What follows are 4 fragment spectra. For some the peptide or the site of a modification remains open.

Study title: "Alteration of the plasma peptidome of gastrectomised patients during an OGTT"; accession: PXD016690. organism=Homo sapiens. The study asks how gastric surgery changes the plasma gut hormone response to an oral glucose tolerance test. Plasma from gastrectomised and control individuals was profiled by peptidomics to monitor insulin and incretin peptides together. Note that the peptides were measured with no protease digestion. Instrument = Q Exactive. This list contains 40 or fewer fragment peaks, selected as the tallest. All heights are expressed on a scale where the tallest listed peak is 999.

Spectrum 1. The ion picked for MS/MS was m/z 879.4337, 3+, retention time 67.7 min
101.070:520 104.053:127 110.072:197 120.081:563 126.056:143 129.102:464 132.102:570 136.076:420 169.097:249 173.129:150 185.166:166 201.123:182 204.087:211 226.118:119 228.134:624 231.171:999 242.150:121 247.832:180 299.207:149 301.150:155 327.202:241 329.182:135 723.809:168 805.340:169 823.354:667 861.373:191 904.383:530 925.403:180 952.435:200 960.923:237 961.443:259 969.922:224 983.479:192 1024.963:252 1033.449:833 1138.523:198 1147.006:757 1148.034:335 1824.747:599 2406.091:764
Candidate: ESPKEHDPFTYDYQSLQIGGLVI
Probability correct: 90%
Monoisotopic mass: 2635.2806 Da
Error: -0.5 ppm
Matched intensity: 74%
Source protein: Phospholemman (FXYD1, O00168)
Location: 21-43
Peak labels: 132.102 is y1, 231.171 is y2, 823.354 is b7, 723.809 is b12 2+, 805.340 is b13 2+, 1824.747 is b15, 1033.449 is b17 2+, 1147.006 is b20 2+, 2406.091 is b21, 904.383 is b15-NH3 2+, 960.923 is b16-NH3 2+, 1024.963 is b17-NH3 2+, 1138.523 is b20-NH3 2+, 173.129 is internal SL-CO, 201.123 is internal SL, 228.134 is internal IGG, 242.150 is internal LQ, 327.202 is internal GGLV, 329.182 is internal QSL, 101.070 is Q immonium, 110.072 is H immonium, 120.081 is F immonium, 136.076 is Y immonium

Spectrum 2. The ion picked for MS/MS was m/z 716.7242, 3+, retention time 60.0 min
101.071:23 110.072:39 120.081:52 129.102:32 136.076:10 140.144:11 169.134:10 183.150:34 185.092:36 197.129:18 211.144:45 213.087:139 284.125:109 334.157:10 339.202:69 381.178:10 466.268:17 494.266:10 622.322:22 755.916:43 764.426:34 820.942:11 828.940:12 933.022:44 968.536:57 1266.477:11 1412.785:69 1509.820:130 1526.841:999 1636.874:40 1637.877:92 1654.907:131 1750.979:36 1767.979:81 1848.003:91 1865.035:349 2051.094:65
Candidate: PDAPLQPVTPLQLFEGRRN
Probability correct: 90%
Monoisotopic mass: 2147.1487 Da
Error: +0.9 ppm
Matched intensity: 93%
Peak labels: 1526.841 is y13, 1654.907 is y14, 1767.979 is y15, 1865.035 is y16, 933.022 is y16 2+, 968.536 is y17 2+, 2051.094 is y18, 213.087 is b2, 284.125 is b3, 381.178 is b4, 494.266 is b5, 622.322 is b6, 1412.785 is y12-NH3, 1509.820 is y13-NH3, 1636.874 is y14-H2O, 1637.877 is y14-NH3, 1750.979 is y15-NH3, 1848.003 is y16-NH3, 185.092 is a2, 466.268 is a5, 169.134 is internal PV-CO, 183.150 is internal PL-CO, 197.129 is internal PV, 211.144 is internal PL, 339.202 is internal PLQ, 101.071 is Q immonium, 120.081 is F immonium

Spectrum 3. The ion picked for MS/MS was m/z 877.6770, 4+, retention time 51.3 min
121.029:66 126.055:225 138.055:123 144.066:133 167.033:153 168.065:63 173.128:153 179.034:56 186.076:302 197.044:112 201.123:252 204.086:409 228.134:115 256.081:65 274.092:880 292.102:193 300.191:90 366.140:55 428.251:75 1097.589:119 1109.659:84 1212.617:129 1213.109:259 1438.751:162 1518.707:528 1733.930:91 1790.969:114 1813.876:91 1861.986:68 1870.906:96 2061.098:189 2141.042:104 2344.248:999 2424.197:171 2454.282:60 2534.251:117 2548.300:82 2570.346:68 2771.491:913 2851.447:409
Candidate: none found

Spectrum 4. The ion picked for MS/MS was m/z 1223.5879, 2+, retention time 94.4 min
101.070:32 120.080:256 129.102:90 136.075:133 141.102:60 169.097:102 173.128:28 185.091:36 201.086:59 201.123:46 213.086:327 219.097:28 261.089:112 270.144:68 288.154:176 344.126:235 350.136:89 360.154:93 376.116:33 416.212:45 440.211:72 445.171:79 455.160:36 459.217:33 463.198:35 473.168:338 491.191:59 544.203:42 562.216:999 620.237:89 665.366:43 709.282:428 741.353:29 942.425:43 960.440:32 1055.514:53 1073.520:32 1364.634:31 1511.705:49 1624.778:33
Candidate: SLLGMEGANSIFSGFLLFPDMEA
Probability correct: 90%
Monoisotopic mass: 2445.1596 Da
Error: +0.7 ppm
Matched intensity: 76%
Source protein: Complement C1q subcomponent subunit B (C1QB, P02746)
Location: 231-253
Peak labels: 219.097 is y2, 350.136 is y3, 562.216 is y5, 709.282 is y6, 201.123 is b2, 960.440 is b10, 1073.520 is b11, 1364.634 is b14, 1511.705 is b15, 1624.778 is b16, 201.086 is y2-H2O, 544.203 is y5-H2O, 741.353 is b8-H2O, 942.425 is b10-H2O, 1055.514 is b11-H2O, 173.128 is a2, 185.091 is internal PD-CO, 213.086 is internal PD, 261.089 is internal ME, 344.126 is internal PDM, 360.154 is internal FPD, 376.116 is internal DME, 473.168 is internal PDME, 491.191 is internal FPDM, 120.080 is F immonium